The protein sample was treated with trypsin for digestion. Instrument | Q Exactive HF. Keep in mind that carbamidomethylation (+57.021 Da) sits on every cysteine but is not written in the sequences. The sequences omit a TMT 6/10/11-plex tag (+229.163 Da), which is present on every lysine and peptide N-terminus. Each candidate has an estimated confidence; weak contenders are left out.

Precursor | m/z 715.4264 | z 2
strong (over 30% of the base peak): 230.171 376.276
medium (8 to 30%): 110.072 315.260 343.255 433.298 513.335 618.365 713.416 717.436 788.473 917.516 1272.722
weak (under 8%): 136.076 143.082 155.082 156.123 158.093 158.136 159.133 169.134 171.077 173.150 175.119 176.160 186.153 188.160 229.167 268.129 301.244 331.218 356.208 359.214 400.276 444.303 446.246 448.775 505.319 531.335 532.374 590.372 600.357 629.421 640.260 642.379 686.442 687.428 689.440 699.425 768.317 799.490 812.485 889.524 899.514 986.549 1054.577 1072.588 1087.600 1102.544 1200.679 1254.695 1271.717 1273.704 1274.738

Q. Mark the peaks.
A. [(376.28, "y1"), (513.34, "y2"), (642.38, "y3"), (713.42, "y4"), (812.49, "y5"), (899.51, "y6"), (986.55, "y7"), (1087.60, "y8"), (343.26, "b1"), (444.30, "b2"), (531.34, "b3"), (618.37, "b4"), (717.44, "b5"), (788.47, "b6"), (917.52, "b7"), (1054.58, "b8"), (600.36, "b4-H2O"), (699.43, "b5-H2O"), (315.26, "a1"), (590.37, "a4"), (689.44, "a5"), (889.52, "a7"), (110.07, "immonium H"), (230.17, "whole tag")]

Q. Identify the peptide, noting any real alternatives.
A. LTSSVAEHK (high)

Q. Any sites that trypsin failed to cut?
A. Missed sites: 0.